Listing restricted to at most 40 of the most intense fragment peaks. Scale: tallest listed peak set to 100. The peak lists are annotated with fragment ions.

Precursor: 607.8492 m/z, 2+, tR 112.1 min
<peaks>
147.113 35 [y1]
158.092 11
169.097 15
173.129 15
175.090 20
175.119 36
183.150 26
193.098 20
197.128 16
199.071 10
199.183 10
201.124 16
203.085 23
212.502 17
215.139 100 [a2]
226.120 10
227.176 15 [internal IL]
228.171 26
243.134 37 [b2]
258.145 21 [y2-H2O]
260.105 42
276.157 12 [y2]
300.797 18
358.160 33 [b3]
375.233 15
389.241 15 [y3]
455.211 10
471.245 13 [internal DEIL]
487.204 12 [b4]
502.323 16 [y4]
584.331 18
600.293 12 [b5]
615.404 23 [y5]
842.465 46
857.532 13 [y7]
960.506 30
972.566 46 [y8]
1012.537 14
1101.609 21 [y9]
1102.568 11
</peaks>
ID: LEDEILLLEK, 99%
Modified residues: none
Molecular formula: C55H95N11O19
Theoretical neutral mass: 1213.6806 Da
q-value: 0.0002
Protein match: Melanoma inhibitory activity protein 2 (Mia2, A0A8I5ZSK4)
Protein positions: 745-754
Protein's organism: Rattus norvegicus
Order taken from the database: none

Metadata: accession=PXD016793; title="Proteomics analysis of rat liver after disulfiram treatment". Species sampled: Rattus norvegicus. Sample details: strain: Sprague-Dawley; material: liver; treatment: none (standard diet alone); dose: 0 mg/kg body weight; medium: standard diet; time: 12 weeks. Digestion: trypsin. Spectra from Q Exactive, fragmentation method HCD.